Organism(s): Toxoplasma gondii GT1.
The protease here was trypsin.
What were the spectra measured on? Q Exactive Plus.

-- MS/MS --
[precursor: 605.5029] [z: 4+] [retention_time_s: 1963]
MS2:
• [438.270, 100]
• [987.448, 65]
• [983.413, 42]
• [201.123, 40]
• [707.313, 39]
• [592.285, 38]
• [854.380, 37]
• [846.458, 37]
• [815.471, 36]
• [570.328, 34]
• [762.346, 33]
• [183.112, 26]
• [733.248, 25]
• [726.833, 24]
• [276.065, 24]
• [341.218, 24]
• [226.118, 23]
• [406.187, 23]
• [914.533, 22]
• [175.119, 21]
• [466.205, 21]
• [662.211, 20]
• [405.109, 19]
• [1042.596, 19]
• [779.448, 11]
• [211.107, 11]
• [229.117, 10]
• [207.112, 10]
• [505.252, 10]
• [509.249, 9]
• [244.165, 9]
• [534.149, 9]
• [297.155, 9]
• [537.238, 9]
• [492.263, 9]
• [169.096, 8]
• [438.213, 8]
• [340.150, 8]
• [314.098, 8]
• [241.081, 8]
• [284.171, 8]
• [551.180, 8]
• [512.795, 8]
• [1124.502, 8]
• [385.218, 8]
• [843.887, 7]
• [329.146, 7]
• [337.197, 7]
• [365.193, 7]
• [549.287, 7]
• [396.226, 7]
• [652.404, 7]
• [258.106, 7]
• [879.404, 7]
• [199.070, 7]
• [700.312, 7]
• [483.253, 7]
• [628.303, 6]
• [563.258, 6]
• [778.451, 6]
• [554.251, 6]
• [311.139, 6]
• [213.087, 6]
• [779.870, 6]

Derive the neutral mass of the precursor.
2417.982 Da, which is the difference m/z − 1.00728 multiplied by 4.

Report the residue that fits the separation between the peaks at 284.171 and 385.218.
The interval measures 101.047 and matches threonine (T), residue mass 101.048.

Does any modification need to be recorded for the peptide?
Yes, it carries carbamidomethylation on C2.

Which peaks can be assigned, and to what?
987.448 → y8
762.346 → y13(2+)
733.248 → b6
726.833 → y12(2+)
276.065 → b2
466.205 → internal DNVH
662.211 → b5
405.109 → b3
534.149 → b4
284.171 → y2
1124.502 → y9
385.218 → y3
843.887 → y14(2+)
329.146 → internal EQA
879.404 → y15(2+)
628.303 → y5
554.251 → y9-NH3(2+)

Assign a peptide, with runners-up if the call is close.
DC[+57.0215]EEQAYADNVHPFDQDTHK
Match probability: 99%

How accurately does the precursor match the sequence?
Since the calculated m/z is 605.5027, the error works out to +0.3 ppm.

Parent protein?
Cathepsin B (TGGT1_249670, S7W8W7), residues 413 to 432.

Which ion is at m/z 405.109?
The identity of the m/z 405.109 peak is b3: the first 3 residues (DCE), charge 1+.

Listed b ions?
b2, b3, b4, b5 and b6.